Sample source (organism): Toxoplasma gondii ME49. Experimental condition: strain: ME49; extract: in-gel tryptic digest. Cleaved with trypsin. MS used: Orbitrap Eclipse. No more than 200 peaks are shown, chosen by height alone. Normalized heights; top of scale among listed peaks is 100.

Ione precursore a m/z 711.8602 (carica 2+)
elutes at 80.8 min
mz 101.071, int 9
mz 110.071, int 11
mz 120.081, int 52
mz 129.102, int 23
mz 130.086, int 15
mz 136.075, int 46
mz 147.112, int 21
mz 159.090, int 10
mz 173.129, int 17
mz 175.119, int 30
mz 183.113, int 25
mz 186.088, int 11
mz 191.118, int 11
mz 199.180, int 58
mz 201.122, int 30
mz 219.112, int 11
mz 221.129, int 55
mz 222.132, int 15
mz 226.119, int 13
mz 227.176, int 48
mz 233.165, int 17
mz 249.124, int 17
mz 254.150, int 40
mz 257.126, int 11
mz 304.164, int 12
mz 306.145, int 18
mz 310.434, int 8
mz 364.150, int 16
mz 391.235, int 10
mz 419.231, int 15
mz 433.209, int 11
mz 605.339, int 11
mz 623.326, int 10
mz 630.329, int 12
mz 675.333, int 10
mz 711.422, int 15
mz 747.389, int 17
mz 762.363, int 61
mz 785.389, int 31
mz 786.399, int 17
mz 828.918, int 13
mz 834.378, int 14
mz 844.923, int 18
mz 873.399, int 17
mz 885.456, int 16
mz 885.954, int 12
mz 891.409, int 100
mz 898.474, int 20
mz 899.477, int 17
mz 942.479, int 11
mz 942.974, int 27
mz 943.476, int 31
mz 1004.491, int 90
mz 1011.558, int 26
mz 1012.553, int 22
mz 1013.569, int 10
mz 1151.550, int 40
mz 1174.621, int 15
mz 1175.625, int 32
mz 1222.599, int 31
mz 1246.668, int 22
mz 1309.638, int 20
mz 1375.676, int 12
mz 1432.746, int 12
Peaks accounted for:
175.119  y1
304.164  y2
433.209  y3
675.333  y5
762.363  y6
891.409  y7
1004.491  y8
1151.550  y9
1222.599  y10
1309.638  y11
201.122  b2
419.231  b4
873.399  y7-H2O
183.113  b2-H2O
254.150  b3-H2O
173.129  a2
391.235  a4
191.118  int. AF-CO
219.112  int. AF
306.145  int. SAF
120.081  immonium F
Candidate: LSAFLESLEEER - near certain
Modifications: none | Monoisotopic mass: 1421.7038 Da | Matched intensity: 43% | Protein: WD domain, G-beta repeat-containing protein (TGME49_214200, S8ET28) | Protein positions: 1120-1131 | Organism: Toxoplasma gondii | Measured neutral mass: 1421.706 Da
Looks chimeric with: LLFANAADAAYLLSEEHKR, charge 3, m/z 711.37; its peaks: b2 227.176, y6 785.389, y7 898.474, y8 1011.558, y9 1174.621